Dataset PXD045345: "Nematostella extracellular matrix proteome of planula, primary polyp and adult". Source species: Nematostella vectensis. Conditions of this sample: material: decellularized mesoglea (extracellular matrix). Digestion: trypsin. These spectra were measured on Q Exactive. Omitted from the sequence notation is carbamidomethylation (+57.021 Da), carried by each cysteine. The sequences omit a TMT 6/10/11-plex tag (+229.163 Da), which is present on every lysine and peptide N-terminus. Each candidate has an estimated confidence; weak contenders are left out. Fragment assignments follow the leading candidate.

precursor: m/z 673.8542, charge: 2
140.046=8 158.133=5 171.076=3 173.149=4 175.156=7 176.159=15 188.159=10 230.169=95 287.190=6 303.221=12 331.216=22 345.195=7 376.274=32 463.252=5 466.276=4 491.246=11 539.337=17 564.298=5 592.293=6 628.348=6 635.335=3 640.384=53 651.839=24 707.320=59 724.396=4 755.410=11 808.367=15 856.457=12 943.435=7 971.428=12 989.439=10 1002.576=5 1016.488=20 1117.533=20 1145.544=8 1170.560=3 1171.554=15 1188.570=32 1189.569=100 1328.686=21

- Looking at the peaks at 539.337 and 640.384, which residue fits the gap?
  Gap: 101.047 | Match: threonine (T) | Residue mass: 101.048

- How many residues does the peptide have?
  7 residues in total.

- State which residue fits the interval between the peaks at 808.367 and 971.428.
  Delta = 163.061; match: tyrosine (Y) (residue mass 163.063).

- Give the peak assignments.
  376.274: y1 +K
539.337: y2 +Y
640.384: y3 +T
755.410: y4 +D
856.457: y5 +T
1016.488: y6 +C
331.216: b1 +T
491.246: b2 +C
592.293: b3 +T
707.320: b4 +D
808.367: b5 +T
971.428: b6 +Y
303.221: a1
463.252: a2
564.298: a3
943.435: a6
230.169: whole tag

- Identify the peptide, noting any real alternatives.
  {"TCTDTYK": "confident"}